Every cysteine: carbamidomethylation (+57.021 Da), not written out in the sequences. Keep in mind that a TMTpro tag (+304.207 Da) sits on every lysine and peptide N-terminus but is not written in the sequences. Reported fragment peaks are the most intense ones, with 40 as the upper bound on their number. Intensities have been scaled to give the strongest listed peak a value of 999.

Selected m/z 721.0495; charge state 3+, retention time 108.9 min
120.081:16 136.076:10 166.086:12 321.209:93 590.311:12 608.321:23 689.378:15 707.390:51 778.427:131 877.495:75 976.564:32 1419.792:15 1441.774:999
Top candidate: DSTVAVVVYDITNLNSF
Probability: 90%
Mass error: -0.4 ppm
Backbone bonds with an ion: 6 of 16
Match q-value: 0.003
Source protein: RAB6B, member RAS oncogene family (Rab6b, A0ABK0LP34)
Species: Rattus norvegicus
Observed mass: 2160.127 Da
What each peak is:
m/z 120.081: imm F
m/z 136.076: imm Y
m/z 166.086: y1
m/z 590.311: b3-H2O
m/z 608.321: b3
m/z 689.378: b4-H2O
m/z 707.390: b4
m/z 778.427: b5
m/z 877.495: b6
m/z 976.564: b7

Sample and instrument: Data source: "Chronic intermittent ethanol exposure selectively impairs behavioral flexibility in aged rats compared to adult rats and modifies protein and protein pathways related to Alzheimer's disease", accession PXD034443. The sample was taken from Rattus norvegicus. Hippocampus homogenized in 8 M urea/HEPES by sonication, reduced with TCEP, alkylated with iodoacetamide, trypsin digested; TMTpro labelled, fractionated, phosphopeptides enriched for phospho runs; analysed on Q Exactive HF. Experimental condition: material: hippocampus; time: young adult (8 weeks old at start); tmt mix: ethanol gavage and water gavage rats; fraction: 2. The proteins had been digested by trypsin. Data acquired on Q Exactive HF.